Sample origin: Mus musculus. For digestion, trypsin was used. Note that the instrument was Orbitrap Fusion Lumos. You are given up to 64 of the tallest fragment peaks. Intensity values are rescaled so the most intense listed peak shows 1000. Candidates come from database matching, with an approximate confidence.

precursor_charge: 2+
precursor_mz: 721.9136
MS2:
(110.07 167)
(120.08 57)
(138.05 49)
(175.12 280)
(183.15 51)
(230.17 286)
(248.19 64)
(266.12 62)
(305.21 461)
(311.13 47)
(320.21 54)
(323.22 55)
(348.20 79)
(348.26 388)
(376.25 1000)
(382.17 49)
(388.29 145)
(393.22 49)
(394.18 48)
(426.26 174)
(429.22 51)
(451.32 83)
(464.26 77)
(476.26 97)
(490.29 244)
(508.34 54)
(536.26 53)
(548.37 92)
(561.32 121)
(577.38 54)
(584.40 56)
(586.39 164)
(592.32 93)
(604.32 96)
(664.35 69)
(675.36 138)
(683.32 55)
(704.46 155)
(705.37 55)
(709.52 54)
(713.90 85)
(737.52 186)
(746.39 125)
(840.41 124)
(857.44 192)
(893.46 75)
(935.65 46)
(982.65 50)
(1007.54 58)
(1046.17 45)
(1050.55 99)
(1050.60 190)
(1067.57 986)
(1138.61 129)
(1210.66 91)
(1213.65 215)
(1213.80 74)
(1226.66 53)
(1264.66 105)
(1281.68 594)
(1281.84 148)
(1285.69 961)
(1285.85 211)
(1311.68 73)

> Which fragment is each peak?
y1 175.12, y3 393.22, y4 464.26, y5 592.32, y7 857.44, y7^2 429.22, y9 1067.57, b1 376.25, b3 586.39, b5^2 426.26, b6^2 490.29, b7 1050.60, b8^2 561.32, y7-NH3 840.41, y9-NH3 1050.55, a1 348.26, internal-HQ 266.12, internal-PLH 348.20, internal-HQQ 394.18, internal-PLHQ 476.26, internal-PLHQQ 604.32, internal-PLHQQA 675.36, imm. H 110.07, imm. F 120.08, cleaved tag 305.21

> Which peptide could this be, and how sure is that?
[TMTpro]-APLHQQAAFR
Posterior probability: 0.99

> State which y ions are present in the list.
y1, y3, y4, y5, y7 and y9.

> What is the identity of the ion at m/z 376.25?
You are looking at b1 at m/z 376.25, which corresponds to the first residue (A), charge 1+.

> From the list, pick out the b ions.
b1, b3, b5, b6, b7 and b8.

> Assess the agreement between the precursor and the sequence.
The calculated m/z is 721.9130, so the error is +0.8 ppm.